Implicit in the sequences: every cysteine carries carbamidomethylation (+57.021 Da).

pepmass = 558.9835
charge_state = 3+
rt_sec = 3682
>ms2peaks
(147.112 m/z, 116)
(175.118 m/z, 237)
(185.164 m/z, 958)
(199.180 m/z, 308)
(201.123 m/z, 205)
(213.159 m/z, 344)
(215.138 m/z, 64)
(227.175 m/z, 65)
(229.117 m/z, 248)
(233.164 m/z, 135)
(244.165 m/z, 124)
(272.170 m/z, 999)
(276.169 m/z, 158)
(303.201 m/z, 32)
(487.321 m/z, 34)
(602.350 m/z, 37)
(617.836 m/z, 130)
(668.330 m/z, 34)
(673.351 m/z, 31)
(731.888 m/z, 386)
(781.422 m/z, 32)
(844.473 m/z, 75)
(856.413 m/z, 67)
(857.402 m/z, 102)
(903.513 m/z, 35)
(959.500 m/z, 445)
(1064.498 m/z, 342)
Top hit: LVVEFKDELDALGVK, probability 99%
Modified residues: none
Formula: C77H127N17O24
Precursor error: +2.8 ppm
Explained intensity: 58%
Precursor neutral mass: 1673.929 Da
Annotation:
* 147.112 = y1
* 185.164 = a2
* 201.123 = internal VE-CO
* 213.159 = b2
* 229.117 = internal VE
* 244.165 = y5^2
* 276.169 = internal FK
* 303.201 = y3
* 487.321 = y5
* 602.350 = y6
* 617.836 = y11^2
* 673.351 = y12-H2O^2
* 731.888 = y13^2
* 781.422 = y14^2
* 844.473 = y8
* 959.500 = y9

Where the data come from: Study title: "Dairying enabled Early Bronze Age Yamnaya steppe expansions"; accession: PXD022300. Digestion enzyme: trypsin. The measurements were made on Q Exactive HF.